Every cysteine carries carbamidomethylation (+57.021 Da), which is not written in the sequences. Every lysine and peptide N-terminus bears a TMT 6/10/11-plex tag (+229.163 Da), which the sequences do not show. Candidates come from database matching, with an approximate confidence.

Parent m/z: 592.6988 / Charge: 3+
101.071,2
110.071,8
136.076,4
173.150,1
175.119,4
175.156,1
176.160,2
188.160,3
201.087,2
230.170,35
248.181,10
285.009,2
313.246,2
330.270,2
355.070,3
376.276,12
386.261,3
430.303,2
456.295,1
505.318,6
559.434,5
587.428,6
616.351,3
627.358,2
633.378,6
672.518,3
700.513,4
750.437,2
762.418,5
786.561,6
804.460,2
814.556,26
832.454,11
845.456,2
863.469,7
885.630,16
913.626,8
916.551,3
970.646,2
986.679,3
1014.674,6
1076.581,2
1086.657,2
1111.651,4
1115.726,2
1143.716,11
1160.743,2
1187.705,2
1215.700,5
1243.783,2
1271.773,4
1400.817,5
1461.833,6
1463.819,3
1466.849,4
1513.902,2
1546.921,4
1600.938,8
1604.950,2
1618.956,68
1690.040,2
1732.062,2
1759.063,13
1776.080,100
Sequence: KLNVTEQEK, very high
PTMs: only the fixed ones
Molecular formula: C70[13C]12H141N16[15N]3O23
Precursor error: -0.9 ppm
Cleavages seen: 8 of 8
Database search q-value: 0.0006
Source protein: Alpha-enolase (ENO1, P06733)
Organism: Homo sapiens
Measured neutral mass: 1775.075 Da
Residues whose order the peaks leave open: none
Fragment matches: y1+ = 376.276 | y2+ = 505.318 | y3+ = 633.378 | y4+ = 762.418 | y5+ = 863.469 | y7+ = 1076.581 | b1+ = 587.428 | b2+ = 700.513 | b3+ = 814.556 | b4+ = 913.626 | b5+ = 1014.674 | b6+ = 1143.716 | b7+ = 1271.773 | b8+ = 1400.817 | y3-NH3+ = 616.351 | y5-H2O+ = 845.456 | a1+ = 559.434 | a2+ = 672.518 | a3+ = 786.561 | a4+ = 885.630 | a5+ = 986.679 | a6+ = 1115.726 | a7+ = 1243.783 | parent+ = 1776.080 | Imm-Q = 101.071 | whole tag = 230.170

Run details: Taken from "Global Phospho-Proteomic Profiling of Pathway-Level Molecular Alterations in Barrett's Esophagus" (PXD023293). The specimen is from Homo sapiens. Proteins were proteolysed with trypsin. For these measurements the instrument was Q Exactive HF-X. Multiply charged fragments may be listed at their singly charged m/z, since the data were charge-deconvoluted.